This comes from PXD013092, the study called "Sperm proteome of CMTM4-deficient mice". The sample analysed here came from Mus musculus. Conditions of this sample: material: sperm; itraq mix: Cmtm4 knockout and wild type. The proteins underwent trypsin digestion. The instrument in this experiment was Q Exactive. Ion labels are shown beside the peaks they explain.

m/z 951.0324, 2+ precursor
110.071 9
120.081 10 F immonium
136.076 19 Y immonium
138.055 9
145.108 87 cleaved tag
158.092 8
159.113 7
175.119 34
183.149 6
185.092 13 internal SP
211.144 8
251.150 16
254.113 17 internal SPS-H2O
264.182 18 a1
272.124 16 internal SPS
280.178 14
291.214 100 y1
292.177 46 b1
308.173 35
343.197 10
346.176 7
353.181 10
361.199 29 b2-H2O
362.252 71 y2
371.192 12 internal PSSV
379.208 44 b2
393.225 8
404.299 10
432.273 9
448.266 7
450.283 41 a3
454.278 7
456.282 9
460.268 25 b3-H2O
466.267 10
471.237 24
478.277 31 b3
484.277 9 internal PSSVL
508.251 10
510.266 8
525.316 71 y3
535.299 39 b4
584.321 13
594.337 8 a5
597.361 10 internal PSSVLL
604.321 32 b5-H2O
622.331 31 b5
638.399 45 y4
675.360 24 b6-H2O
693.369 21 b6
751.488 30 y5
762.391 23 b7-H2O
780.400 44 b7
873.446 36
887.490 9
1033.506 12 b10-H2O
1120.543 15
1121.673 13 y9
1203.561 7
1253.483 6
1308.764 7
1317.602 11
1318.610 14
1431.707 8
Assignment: [iTRAQ4plex]-FSVGSASPSSVLLYAK[iTRAQ4plex]
Conf.: 0.99
Elemental formula: C82[13C]6H141N19[15N]2O25 | Monoisotopic mass: 1900.0549 Da | Mass error: -2.5 ppm | Explained intensity: 71% | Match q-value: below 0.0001 | Protein: Dihydroxyacetone phosphate acyltransferase (Gnpat, P98192) | Species: Mus musculus | Measured neutral mass: 1900.050 Da | Order taken from the database: P8-V11